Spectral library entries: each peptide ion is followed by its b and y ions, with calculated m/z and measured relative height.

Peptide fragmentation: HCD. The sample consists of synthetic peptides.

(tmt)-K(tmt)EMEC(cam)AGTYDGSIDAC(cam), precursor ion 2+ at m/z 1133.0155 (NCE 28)
1008.476	100 <b(14)^2>
822.394	73 <b(10)^2>
1043.995	45 <b(15)^2>
894.421	39 <b(12)^2>
950.963	23 <b(13)^2>
850.905	11 <b(11)^2>
179.048	9 <y(1)>
683.349	7 <b(8)^2>
764.881	7 <b(9)^2>
1207.622	7 <b(6)>
250.086	5 <y(2)>
365.113	4 <y(3)>
622.250	4 <y(6)>
716.471	4 <b(2)>
1136.584	4 <b(5)>
1365.691	4 <b(8)>
478.197	3 <y(4)>
737.277	3 <y(7)>
847.511	3 <b(3)>
900.340	3 <y(8)>
976.554	3 <b(4)>
1264.643	3 <b(7)>
1528.754	3 <b(9)>
1643.781	3 <b(10)>
565.229	2 <y(5)>
587.428	2 <b(1)>

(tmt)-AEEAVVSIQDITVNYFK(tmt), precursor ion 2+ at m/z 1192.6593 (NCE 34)
729.398	100 <b(5)>
828.466	78 <b(6)>
630.330	75 <b(4)>
800.450	58 <y(4)>
376.276	47 <y(1)>
915.498	44 <b(7)>
559.292	42 <b(3)>
523.344	36 <y(2)>
1271.668	31 <b(10)>
1000.567	28 <y(6)>
430.250	22 <b(2)>
1113.651	22 <y(7)>
1356.736	22 <y(9)>
1556.852	22 <y(11)>
301.207	19 <b(1)>
686.407	19 <y(3)>
899.519	17 <y(5)>
1228.677	14 <y(8)>
1655.921	14 <y(12)>
1028.583	11 <b(8)>
1156.641	11 <b(9)>
1384.752	11 <b(11)>
1469.820	8 <y(10)>
1485.800	6 <b(12)>

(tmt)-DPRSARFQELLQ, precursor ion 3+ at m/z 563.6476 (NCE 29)
672.873	100 <y(11)^2>
345.197	80 <b(1)>
147.076	3 <y(1)>
260.160	1 <y(2)>

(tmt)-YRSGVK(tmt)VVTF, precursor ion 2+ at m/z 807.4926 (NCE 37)
624.895	100 <b(7)^2>
674.429	96 <b(8)^2>
575.361	89 <b(6)^2>
724.953	41 <b(9)^2>
1065.651	28 <y(8)>
792.457	24 <b(5)>
549.335	23 <b(2)>
978.619	22 <y(7)>
822.529	14 <y(5)>
693.388	12 <b(4)>
267.134	8 <y(2)>
1248.783	8 <b(7)>
1347.851	8 <b(8)>
393.234	7 <b(1)>

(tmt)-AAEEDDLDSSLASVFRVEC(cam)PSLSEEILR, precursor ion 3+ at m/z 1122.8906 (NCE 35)
860.383	100 <b(6)>
1140.089	95 <y(20)^2>
175.119	80 <y(1)>
1088.495	80 <b(8)>
301.207	60 <b(1)>
745.357	54 <b(5)>
1203.604	47 <y(10)>
1043.573	46 <y(9)>
501.287	39 <b(3)>
530.330	36 <y(4)>
1254.144	36 <y(22)^2>
1311.658	36 <y(23)^2>
401.287	33 <y(3)>
372.244	32 <b(2)>
630.330	28 <b(4)>
1082.534	28 <b(18)^2>
1332.646	24 <y(11)>
1431.715	24 <y(12)>
973.468	21 <b(7)>
1262.559	20 <b(10)>
1433.692	17 <y(25)^2>
1483.692	16 <b(25)^2>
968.479	15 <b(16)^2>
1533.712	15 <b(13)>
1596.776	15 <b(27)^2>
1175.526	11 <b(9)>
1162.549	10 <b(19)^2>
996.515	9 <y(17)^2>
1197.602	9 <y(21)^2>
288.203	8 <y(2)>
1375.643	8 <b(11)>
1446.680	8 <b(12)>
946.520	7 <y(8)>
1053.057	7 <y(18)^2>
1311.134	7 <b(22)^2>
1419.171	7 <b(24)^2>
659.372	6 <y(5)>
960.996	6 <y(16)^2>
1096.573	6 <y(19)^2>
1369.171	6 <y(24)^2>
794.412	5 <y(13)^2>
859.488	5 <y(7)>
867.946	4 <y(14)^2>
1018.013	3 <b(17)^2>

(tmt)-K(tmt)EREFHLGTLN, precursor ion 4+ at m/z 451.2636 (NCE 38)
429.252	100 <b(6)^3>
485.954	79 <b(8)^3>
133.061	54 <y(1)>
643.375	54 <b(6)^2>
466.947	23 <b(7)^3>
574.845	12 <b(5)^2>
519.636	8 <b(9)^3>
383.566	7 <b(5)^3>
501.311	7 <b(4)^2>
728.427	6 <b(8)^2>
294.218	3 <b(1)^2>
334.543	3 <b(4)^3>
358.739	3 <b(2)^2>
699.917	3 <b(7)^2>
246.145	2 <y(2)>

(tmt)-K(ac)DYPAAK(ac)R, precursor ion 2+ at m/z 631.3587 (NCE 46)
515.303	100 <b(2)>
175.119	82 <y(1)>
747.415	50 <y(6)>
678.366	39 <b(3)>
400.276	27 <b(1)>
584.352	23 <y(5)>
846.456	13 <b(5)>
775.419	9 <b(4)>
345.224	8 <y(2)>
416.262	7 <y(3)>
487.299	6 <y(4)>
862.442	6 <y(7)>
917.493	4 <b(6)>
244.153	2 <y(4)^2>

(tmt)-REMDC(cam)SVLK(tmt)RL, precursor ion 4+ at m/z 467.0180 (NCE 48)
381.194	100 <b(4)^2>
504.726	28 <b(6)^2>
258.161	23 <b(2)^2>
461.210	21 <b(5)^2>
193.639	20 <b(1)^2>
761.381	10 <b(4)>
323.234	9 <y(3)^2>
323.681	9 <b(3)^2>
472.826	7 <y(6)^2>
552.842	7 <y(7)^2>
132.102	6 <y(1)>
288.203	6 <y(2)>
429.310	5 <y(5)^2>
379.776	4 <y(4)^2>
646.354	4 <b(3)>
1008.444	4 <b(6)>
554.260	3 <b(7)^2>
610.802	2 <b(8)^2>